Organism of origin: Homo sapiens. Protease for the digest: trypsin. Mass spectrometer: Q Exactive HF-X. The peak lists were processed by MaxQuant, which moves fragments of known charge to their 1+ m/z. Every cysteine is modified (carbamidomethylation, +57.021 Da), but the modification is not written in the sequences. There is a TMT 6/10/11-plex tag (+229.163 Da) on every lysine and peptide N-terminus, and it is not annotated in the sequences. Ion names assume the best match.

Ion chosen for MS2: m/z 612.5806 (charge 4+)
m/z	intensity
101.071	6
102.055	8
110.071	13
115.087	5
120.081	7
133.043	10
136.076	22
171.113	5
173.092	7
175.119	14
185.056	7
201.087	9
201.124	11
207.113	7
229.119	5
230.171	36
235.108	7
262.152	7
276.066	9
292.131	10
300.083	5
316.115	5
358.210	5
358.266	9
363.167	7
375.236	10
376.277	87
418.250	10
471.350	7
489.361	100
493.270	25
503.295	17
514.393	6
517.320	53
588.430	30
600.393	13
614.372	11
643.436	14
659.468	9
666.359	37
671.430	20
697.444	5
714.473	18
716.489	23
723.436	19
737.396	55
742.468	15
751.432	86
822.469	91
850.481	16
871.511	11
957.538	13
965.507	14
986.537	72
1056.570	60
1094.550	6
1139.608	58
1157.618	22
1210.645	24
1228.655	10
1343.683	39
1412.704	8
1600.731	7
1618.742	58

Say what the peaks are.
376.28: y1
489.36: y2
588.43: y3
659.47: y4
716.49: y5
418.25: b2
517.32: b3
614.37: b4
751.43: b5
822.47: b6
493.27: b7^2
1056.57: b8
1157.62: b9
1228.66: b10
1343.68: b11
1618.74: b13
358.27: y1-18
471.35: y2-18
1139.61: b9-18
1210.65: b10-18
1600.73: b13-18
723.44: a5
171.11: int LG
173.09: int AT
201.12: int TV
207.11: int AY-28
229.12: int DL
235.11: int AY
276.07: int DC
110.07: imm. H
133.04: imm. C(cam)
136.08: imm. Y
230.17: intact tag

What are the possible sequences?
#1 STVPHAYATADCDLGAVLK [99%]